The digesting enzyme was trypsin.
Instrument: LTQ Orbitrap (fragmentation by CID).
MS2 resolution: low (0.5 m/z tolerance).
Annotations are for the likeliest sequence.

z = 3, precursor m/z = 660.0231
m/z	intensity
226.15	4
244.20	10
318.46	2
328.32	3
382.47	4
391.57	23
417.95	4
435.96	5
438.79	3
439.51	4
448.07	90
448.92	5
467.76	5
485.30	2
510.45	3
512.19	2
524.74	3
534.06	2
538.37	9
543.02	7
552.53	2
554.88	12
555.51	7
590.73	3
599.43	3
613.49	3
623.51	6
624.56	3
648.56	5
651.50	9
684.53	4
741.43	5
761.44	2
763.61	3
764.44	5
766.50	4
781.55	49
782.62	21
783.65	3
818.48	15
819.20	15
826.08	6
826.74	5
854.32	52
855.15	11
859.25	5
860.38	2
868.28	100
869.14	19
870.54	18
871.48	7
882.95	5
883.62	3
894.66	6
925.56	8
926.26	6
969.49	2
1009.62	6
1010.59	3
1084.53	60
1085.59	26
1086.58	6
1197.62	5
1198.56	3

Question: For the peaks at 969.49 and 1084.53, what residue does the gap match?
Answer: A difference of 115.04 is observed; it matches aspartate (D), residue mass 115.03.

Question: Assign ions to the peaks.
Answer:
226.15 y2-H2O
244.20 y2
328.32 b3
391.57 y7(2+)
435.96 b9(2+)
448.07 y8(2+)
512.19 b5
543.02 b11(2+)
554.88 y10(2+)
599.43 b12(2+)
684.53 y6
741.43 b8
761.44 b15(2+)
764.44 y7-NH3
781.55 y7
782.62 y7+i
818.48 b16(2+)
826.08 y16(2+)
868.28 b17(2+)
870.54 b9
871.48 b9+i
882.95 y17(2+)
894.66 y8
969.49 b10
1009.62 y9
1010.59 y9+i
1084.53 b11
1085.59 b11+i
1197.62 b12
1198.56 b12+i

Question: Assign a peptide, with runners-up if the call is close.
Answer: GRNPSTGAEVDIPARNVPK (secure)

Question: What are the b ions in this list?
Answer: b3, b5, b8, b9, b10, b11, b12, b15, b16 and b17.

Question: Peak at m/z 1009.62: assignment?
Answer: At m/z 1009.62 the ion is y9, which denotes the last 9 residues (DIPARNVPK), charge 1+.